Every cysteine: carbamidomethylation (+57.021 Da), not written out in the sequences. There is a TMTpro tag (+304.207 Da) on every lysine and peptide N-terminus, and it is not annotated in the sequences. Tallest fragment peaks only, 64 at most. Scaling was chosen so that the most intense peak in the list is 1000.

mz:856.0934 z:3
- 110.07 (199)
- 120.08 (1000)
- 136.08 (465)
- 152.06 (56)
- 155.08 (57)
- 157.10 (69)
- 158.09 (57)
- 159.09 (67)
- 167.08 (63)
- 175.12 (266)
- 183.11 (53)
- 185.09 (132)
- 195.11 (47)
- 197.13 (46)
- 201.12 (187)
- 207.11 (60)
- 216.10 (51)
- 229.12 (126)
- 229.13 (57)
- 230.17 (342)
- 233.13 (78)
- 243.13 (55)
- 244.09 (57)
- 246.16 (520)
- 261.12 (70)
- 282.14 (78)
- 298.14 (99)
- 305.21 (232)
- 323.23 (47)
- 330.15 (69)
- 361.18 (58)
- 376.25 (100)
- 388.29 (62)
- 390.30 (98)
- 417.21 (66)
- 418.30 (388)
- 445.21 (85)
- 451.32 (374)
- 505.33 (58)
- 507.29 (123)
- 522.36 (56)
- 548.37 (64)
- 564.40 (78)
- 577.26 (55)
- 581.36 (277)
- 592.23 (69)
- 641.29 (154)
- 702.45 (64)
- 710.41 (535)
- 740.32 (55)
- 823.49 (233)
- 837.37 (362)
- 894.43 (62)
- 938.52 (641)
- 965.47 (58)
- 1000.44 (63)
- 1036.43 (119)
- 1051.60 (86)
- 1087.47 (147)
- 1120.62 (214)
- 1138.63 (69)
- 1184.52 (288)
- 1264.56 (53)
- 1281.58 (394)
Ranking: {"LYELDISFPPSYPYSEDAR": 0.99}
Modifications: only the fixed ones
Calculated mass: 2565.2600 Da
Matched intensity: 76%
Bonds covered: 17 of 18
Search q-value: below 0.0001
Protein match: Inositol polyphosphate-5-phosphatase A (INPP5A, Q14642)
Organism: Homo sapiens
Annotation: 120.08: F immonium | 136.08: Y immonium | 157.10: internal PS-CO | 158.09: y1-NH3 | 167.08: internal PS-H2O | 175.12: y1 | 183.11: internal IS-H2O | 185.09: internal PS | 195.11: internal PP | 201.12: internal IS | 229.12: internal LD | 229.13: y2-NH3 | 233.13: internal YP-CO | 243.13: internal EL | 246.16: y2 | 261.12: internal YP | 282.14: internal PPS | 305.21: tag ion | 361.18: y3 | 390.30: a1 | 418.30: b1 | 445.21: internal PPSY | 577.26: y5 | 581.36: b2 | 592.23: internal PYSED | 641.29: y11++ | 710.41: b3 | 740.32: y6 | 823.49: b4 | 837.37: y7 | 938.52: b5 | 1000.44: y8 | 1051.60: b6 | 1087.47: y9 | 1120.62: b7-H2O | 1138.63: b7 | 1184.52: y10 | 1264.56: y11-NH3 | 1281.58: y11

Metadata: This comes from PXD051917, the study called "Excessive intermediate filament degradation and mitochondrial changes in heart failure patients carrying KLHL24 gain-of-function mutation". The sample originates from Homo sapiens. Peptides were produced with trypsin as the protease. Setup: Orbitrap Exploris 480, HCD.